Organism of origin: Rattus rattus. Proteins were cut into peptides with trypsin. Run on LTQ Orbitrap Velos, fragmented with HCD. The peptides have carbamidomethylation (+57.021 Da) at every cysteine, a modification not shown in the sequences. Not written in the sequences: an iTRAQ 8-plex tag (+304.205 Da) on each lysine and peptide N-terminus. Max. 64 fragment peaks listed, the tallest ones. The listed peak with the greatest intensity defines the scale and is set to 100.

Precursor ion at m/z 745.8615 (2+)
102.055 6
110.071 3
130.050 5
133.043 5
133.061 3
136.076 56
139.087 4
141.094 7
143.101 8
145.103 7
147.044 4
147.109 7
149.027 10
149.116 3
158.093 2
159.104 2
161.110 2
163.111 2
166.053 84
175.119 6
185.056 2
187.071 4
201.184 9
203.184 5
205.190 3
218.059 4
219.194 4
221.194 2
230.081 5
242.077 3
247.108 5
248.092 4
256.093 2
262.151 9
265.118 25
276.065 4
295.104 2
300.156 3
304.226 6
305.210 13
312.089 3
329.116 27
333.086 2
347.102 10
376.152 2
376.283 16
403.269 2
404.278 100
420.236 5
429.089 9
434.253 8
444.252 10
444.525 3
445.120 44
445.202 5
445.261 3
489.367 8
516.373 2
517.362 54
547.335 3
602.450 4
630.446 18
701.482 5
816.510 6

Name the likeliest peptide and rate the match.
{"VIIADCGEYM(+15.99)": "near certain"}

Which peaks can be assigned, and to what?
y1 = 166.053, y2 = 329.116, b1 = 404.278, b2 = 517.362, b3 = 630.446, b4 = 701.482, b5 = 816.510, y2-64 = 265.118, a1 = 376.283, a2 = 489.367, a3 = 602.450, internal AD = 187.071, internal CG = 218.059, internal DC = 276.065, internal IAD = 300.156, internal DCG = 333.086, internal ADC = 347.102, Imm-E = 102.055, Imm-C(cam) = 133.043, Imm-Y = 136.076, intact tag = 305.210

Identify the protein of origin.
Peptidyl-prolyl cis-trans isomerase E (Ppie, A0ABK0M019, Rattus norvegicus), residues 317 to 326.

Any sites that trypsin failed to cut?
None.

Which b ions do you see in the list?
b1, b2, b3, b4 and b5.